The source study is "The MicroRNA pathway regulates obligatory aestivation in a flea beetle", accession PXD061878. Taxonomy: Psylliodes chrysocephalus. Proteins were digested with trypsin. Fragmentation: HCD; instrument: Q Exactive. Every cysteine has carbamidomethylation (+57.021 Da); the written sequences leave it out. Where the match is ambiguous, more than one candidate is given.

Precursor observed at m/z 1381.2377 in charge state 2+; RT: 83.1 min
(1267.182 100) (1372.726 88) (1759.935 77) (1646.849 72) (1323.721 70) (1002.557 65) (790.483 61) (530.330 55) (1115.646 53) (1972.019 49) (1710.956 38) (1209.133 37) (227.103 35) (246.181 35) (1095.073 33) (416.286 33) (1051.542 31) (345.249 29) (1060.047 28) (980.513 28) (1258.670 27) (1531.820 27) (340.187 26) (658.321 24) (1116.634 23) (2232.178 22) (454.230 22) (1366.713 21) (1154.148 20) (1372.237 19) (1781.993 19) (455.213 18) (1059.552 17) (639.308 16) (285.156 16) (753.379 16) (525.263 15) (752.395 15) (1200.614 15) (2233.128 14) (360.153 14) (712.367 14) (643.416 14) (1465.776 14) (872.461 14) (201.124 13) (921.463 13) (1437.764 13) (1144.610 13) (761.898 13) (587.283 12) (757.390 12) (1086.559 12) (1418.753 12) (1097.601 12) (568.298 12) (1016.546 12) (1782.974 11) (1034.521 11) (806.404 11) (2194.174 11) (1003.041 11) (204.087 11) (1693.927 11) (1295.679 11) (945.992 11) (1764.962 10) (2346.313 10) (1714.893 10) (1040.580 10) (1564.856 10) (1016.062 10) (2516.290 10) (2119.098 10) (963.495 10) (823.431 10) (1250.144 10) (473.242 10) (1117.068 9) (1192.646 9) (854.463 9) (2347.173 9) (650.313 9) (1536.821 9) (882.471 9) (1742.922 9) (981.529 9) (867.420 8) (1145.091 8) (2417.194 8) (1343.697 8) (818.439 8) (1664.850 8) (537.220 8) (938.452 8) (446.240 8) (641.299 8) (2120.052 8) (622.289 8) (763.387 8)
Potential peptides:
1) DIPEINANLAPIRNDLPDFINAVVK [90%]
Modified residues: none
Explained intensity: 73%
Cleavages seen: 18 of 24
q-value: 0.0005
Taxon: Psylliodes chrysocephalus
Interpreted peaks:
201.124,a2
227.103,internal-PE
246.181,y2
285.156,internal-NAV
340.187,internal-IPE
345.249,y3
360.153,internal-PDF
416.286,y4
446.240,internal-FINA
454.230,internal-PEIN
455.213,b4
473.242,internal-LPDF
525.263,internal-PEINA
530.330,y5
568.298,b5
587.283,internal-PDFIN
639.308,internal-PEINAN
643.416,y6
658.321,internal-PDFINA
753.379,b7
790.483,y7
867.420,b8
980.513,b9
1002.557,y9
1034.521,b10-NH3
1040.580,y19++
1051.542,b10
1060.047,b19++
1097.601,y20++
1115.646,y10
1154.148,y21++
1200.614,b22-NH3++
1209.133,b22++
1250.144,b23-NH3++
1258.670,b23++
1267.182,y23++
1323.721,y24++
1372.237,precursor-H2O++
1372.726,precursor-NH3++
1531.820,b14
1646.849,b15
1693.927,y15-NH3
1710.956,y15
1742.922,b16-NH3
1759.935,b16
1764.962,y16-NH3
1781.993,y16
1972.019,b18
2119.098,b19
2194.174,y20
2232.178,b20
2516.290,b23